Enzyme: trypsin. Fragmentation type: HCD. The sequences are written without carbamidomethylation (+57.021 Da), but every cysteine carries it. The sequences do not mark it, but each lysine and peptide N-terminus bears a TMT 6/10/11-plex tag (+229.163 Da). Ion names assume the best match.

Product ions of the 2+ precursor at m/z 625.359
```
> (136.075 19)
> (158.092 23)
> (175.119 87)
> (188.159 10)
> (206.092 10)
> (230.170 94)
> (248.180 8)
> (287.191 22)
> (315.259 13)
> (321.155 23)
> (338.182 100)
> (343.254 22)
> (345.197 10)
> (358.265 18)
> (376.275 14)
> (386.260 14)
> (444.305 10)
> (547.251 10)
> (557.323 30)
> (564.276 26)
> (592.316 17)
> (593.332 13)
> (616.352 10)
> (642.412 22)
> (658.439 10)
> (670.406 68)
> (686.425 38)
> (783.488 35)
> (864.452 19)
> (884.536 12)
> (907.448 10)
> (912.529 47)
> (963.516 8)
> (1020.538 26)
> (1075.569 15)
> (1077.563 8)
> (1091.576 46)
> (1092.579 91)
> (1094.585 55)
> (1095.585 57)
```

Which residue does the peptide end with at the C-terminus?
R, arginine.

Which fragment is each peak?
136.075,imm(Y)
158.092,y1-NH3
175.119,y1
230.170,intact tag
287.191,b1
321.155,y2-NH3
338.182,y2
358.265,a2
386.260,b2
557.323,b5
616.352,parent-H2O^2
642.412,a6
670.406,b6
783.488,b7
864.452,y8
884.536,a8
912.529,b8
963.516,y9

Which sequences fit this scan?
  GVGGGLLEYR: 0.99

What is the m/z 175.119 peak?
The ion y1 gives the peak at m/z 175.119; it corresponds to the last residue (R), charge 1+.

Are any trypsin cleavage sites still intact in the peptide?
Missed sites: 0.

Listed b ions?
b1, b2, b5, b6, b7 and b8.

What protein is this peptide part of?
Acyl-coenzyme A thioesterase 1 (Acot1, O55137, Mus musculus), residues 165 to 174; the same sequence is also encoded elsewhere (other genes: 3).